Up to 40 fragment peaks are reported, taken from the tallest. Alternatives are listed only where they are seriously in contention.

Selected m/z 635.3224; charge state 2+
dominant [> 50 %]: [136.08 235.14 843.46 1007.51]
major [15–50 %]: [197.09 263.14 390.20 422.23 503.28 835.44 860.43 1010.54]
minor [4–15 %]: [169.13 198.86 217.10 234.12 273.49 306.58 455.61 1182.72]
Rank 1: VYFDIEIGGEK - probable
Chemical formula: C59H88N12O19 | Precursor error: +1.1 ppm | Explained intensity: 60% | Bond coverage: 4 of 10 | Species: Ramazzottius varieornatus | Observed mass: 1268.630 Da | Order not shown by the fragments: V1-Y2, D4-E6, G8-K11
Fragment annotation:
imm. Y: 136.08
a2+: 235.14
b2+: 263.14
y4+: 390.20
y5+: 503.28
y8+: 860.43
y9+: 1007.51

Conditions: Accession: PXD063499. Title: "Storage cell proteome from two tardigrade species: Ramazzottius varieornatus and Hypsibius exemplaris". Species in the dataset: Ramazzottius varieornatus and Hypsibius exemplaris. Sample details: material: storage cells; treatment: starved 48 h. The proteins were cleaved with trypsin. Instrument: Orbitrap Exploris 480 (fragmentation by HCD).